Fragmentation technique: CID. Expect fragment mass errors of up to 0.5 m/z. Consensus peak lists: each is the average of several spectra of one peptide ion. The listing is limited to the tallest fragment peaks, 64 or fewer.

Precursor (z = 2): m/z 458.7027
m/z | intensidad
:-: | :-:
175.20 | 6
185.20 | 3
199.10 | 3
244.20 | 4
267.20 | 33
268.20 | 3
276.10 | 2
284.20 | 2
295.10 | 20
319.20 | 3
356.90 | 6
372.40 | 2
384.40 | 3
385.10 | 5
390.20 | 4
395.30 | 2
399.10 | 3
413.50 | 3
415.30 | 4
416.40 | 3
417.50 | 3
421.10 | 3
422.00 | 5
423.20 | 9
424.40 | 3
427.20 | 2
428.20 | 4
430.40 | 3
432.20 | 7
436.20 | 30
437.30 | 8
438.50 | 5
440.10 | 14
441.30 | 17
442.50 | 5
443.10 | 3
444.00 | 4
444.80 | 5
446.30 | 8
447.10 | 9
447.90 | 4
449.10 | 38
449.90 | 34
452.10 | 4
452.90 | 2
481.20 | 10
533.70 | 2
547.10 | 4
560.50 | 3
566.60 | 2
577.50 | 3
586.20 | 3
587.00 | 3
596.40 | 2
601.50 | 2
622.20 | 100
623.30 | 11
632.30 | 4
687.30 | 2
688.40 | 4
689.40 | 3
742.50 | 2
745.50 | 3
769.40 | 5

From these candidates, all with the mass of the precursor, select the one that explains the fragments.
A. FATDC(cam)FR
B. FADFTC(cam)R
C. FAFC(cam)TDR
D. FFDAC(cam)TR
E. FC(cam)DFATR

D
Tally of matched b and y ions: 4 for A, 6 for B, 5 for C, 9 for D and 6 for E.

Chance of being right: 0.95
Annotated peaks:
  175.20 y1
  267.20 a2
  276.10 y2
  295.10 b2
  436.20 y3
  437.30 y3 isotope
  481.20 b4
  622.20 y5
  769.40 y6